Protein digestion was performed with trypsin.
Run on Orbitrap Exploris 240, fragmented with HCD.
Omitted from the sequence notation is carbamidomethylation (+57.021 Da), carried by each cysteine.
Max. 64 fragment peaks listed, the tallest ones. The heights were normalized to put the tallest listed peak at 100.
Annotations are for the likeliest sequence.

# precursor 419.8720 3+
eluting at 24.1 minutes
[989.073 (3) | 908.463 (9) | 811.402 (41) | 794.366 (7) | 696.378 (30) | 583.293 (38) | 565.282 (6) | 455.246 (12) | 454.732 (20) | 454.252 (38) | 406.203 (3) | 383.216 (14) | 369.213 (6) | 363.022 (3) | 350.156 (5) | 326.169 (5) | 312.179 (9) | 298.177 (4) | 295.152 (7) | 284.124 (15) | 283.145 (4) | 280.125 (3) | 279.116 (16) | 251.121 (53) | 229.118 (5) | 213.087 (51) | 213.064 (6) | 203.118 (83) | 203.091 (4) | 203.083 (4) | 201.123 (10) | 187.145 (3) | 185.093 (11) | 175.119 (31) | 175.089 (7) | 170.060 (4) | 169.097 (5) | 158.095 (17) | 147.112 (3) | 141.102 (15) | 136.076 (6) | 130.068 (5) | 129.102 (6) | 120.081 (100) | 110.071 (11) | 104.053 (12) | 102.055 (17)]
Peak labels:
120.08 → imm F
251.12 → a_2
213.09 → int(PD)
811.40 → y_7
454.25 → y_4
583.29 → y_5
175.12 → y_1
696.38 → y_6
454.73 → y_8^2
102.06 → imm E
158.10 → y_1-NH3
279.12 → b_2
141.10 → int(AP-CO)
284.12 → int(APD)
383.22 → y_3
104.05 → imm M
185.09 → int(PD-CO)
110.07 → imm H
201.12 → int(DI-CO)
312.18 → y_2
908.46 → y_8
295.15 → y_2-NH3
175.09 → int(MA-CO)
794.37 → y_7-NH3
565.28 → y_5-H2O
169.10 → int(AP)
326.17 → int(PDI)
229.12 → int(DI)
350.16 → b_3
283.15 → y_5-H2O^2
203.08 → int(MA)
406.20 → y_7^2
Rank 1: FMAPDIEAAHR
Confidence: very high
Chemical formula: C55H84N16O16S
Mass error: -2.4 ppm
Intensity explained: 80%
Bond coverage: 9 of 10
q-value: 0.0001
Precursor neutral mass: 1256.594 Da
Residues the ladder does not order: F1-M2